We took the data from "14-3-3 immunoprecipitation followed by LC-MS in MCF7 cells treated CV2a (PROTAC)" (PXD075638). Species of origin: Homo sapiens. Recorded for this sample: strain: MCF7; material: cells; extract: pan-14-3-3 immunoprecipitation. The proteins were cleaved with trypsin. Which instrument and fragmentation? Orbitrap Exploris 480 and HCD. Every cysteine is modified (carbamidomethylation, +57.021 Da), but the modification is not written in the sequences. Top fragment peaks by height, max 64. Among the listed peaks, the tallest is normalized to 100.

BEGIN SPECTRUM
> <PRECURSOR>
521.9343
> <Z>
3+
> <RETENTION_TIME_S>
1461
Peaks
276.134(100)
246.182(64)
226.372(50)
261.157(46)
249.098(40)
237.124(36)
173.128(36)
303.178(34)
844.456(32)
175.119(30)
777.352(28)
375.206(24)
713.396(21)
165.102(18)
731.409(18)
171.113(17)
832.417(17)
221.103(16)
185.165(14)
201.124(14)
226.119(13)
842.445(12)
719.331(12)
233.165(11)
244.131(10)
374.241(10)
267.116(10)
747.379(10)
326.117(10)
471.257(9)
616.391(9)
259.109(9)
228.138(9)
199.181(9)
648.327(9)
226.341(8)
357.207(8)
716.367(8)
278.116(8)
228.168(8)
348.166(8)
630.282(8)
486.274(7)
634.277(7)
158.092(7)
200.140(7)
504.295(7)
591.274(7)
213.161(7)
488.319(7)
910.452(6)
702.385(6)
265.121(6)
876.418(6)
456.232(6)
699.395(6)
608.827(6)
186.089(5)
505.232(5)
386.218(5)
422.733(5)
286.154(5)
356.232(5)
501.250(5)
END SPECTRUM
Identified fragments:
m/z 175.119: y1 +R
m/z 488.319: y4 +LSL
m/z 731.409: y6 +DQ
m/z 249.098: b2 +(-17.03)-QH
m/z 348.166: b3 +V
m/z 158.092: y1-NH3
m/z 713.396: y6-H2O
m/z 630.282: b11-NH3 2+
m/z 221.103: a2
Best match: (-17.03)-QHVNDQKDQLSLR (90%)
Theoretical neutral mass: 1562.7801 Da
Explained intensity: 16%
Taxon: Homo sapiens
Measured neutral mass: 1562.781 Da